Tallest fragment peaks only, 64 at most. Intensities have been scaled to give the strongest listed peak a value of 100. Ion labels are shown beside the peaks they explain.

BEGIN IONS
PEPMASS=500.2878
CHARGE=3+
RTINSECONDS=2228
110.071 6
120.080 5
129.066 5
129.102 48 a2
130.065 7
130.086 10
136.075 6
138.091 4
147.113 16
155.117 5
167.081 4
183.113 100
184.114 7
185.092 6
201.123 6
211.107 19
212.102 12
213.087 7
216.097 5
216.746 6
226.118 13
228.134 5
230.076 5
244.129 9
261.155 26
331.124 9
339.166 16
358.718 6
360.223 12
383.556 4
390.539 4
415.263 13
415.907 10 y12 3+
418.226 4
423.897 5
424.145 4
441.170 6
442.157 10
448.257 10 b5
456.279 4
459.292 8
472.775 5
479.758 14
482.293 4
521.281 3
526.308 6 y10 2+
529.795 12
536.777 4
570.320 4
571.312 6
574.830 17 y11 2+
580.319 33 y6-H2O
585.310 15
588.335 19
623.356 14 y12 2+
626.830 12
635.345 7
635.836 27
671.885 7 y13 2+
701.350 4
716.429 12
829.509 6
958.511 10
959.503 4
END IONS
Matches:
* GVPPPPTVRGAPTPR - very likely, 90%
Calculated mass: 1497.8416 Da | Explained intensity: 20% | Bonds covered: 4 of 14 | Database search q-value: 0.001 | Protein: KH domain-containing, RNA-binding, signal transduction-associated protein 1 (Khdrbs1, Q60749) | Observed mass: 1497.842 Da

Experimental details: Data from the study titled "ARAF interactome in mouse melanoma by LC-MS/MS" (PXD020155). Sampled organism(s): Mus musculus. Proteins were subjected to digestion with trypsin. Spectra from Q Exactive HF-X, fragmentation method HCD.